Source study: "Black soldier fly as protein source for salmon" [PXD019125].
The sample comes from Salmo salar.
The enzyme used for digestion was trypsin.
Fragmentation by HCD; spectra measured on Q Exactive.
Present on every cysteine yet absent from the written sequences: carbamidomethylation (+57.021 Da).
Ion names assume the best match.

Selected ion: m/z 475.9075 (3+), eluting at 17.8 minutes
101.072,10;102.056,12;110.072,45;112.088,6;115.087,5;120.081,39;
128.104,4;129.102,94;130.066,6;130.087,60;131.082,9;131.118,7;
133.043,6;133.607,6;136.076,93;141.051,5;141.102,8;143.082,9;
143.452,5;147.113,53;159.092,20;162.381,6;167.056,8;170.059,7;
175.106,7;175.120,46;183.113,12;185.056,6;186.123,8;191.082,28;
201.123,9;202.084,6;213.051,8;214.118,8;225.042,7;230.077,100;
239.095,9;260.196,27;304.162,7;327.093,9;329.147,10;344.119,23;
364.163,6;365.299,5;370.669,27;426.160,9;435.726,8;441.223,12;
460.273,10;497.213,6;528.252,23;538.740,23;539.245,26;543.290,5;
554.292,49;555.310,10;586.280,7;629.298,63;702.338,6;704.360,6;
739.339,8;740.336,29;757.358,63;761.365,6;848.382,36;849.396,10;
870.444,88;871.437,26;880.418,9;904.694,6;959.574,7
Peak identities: 101.072 -> imm. Q | 102.056 -> imm. E | 110.072 -> imm. H | 112.088 -> imm. R-NH3 | 175.120 -> y1 | 304.162 -> y2 | 329.147 -> internal DNV | 344.119 -> internal NDN | 370.669 -> y6-NH3²⁺ | 435.726 -> y7²⁺ | 441.223 -> y3 | 528.252 -> y4 | 539.245 -> b5-NH3 | 629.298 -> y5 | 740.336 -> y6-NH3 | 757.358 -> y6 | 870.444 -> y7
Best candidate: INDNVLQTSHER, probability 0.99
Modified residues: none | Molecular formula: C58H96N20O22 | Monoisotopic mass: 1424.7008 Da | Share of listed intensity explained: 35% | Cleavages seen: 7 of 11 | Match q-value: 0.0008 | Residues whose order the peaks leave open: I1-V5